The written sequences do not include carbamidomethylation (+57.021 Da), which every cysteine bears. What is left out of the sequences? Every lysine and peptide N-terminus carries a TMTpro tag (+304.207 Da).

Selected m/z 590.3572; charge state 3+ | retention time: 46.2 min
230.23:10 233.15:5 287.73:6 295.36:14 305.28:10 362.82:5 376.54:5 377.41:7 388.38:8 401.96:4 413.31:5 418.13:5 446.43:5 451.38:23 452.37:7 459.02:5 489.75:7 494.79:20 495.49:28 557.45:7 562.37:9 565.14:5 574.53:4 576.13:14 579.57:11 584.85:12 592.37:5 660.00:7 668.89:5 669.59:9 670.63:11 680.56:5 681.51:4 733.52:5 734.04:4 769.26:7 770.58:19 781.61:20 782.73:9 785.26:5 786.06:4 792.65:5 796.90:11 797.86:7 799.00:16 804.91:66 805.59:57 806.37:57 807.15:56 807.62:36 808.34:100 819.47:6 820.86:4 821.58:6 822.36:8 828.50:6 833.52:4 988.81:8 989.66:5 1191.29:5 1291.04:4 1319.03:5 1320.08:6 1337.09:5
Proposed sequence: LRIWDTTQK
Match confidence: probable
Formula: C68[13C]14H135N17[15N]4O21
Monoisotopic mass: 1768.0492 Da
Matched intensity: 19%
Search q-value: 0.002
Measured neutral mass: 1768.050 Da
Residues the ladder does not order: L1-R2, I3-D5
Matched peaks:
y1: 451.38
y4: 781.61
b5++: 494.79
b3-NH3: 670.63
y2: 579.57
b3-H2O: 669.59
y4 M+1: 782.73
y2-NH3: 562.37
b5: 988.81
b2-NH3: 557.45
y1 M+1: 452.37
b8++: 660.00
b5 M+1: 989.66
y3: 680.56
b8: 1319.03
b2: 574.53

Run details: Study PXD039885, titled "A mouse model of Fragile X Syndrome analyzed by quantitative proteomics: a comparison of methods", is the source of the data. Sampled organism(s): Mus musculus. The peptides result from digestion with trypsin. MS/MS on Orbitrap Eclipse, fragmentation by HCD. Fragments were measured at unit resolution, so match them within 0.5 m/z.